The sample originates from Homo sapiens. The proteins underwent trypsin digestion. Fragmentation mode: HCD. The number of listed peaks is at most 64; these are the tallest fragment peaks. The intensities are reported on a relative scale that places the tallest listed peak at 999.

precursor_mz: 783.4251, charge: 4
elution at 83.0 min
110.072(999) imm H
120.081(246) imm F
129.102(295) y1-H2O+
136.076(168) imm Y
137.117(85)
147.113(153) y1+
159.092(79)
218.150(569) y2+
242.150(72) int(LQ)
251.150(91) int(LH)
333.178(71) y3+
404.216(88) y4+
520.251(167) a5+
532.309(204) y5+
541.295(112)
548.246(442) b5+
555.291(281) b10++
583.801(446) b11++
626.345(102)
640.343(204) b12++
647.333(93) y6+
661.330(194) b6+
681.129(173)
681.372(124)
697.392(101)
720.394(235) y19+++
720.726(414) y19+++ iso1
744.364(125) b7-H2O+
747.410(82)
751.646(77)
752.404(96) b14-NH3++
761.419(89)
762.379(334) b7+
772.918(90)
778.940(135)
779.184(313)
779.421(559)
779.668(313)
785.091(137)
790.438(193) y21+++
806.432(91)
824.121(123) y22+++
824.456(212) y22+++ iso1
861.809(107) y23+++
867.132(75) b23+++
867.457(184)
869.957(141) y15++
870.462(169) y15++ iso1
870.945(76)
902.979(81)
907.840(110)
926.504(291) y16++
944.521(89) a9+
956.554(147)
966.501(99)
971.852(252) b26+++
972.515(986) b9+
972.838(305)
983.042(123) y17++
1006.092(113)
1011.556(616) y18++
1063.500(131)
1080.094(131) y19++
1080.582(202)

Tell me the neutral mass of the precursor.
By the relation M = (m/z − 1.00728) × 4, M is 3129.671 Da.

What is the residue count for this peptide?
28 residues in total.

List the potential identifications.
(pyro)-QGELHLTPLHGILQLRPSFSYLDKADAK (confidence 0.99)

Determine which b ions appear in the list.
b5, b6, b7, b9, b10, b11, b12, b23 and b26.

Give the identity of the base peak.
Peak m/z 110.072 -> imm H: the immonium ion of histidine.

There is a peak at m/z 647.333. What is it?
The peak at m/z 647.333 belongs to y6+, i.e. the last 6 residues (DKADAK), charge 1+.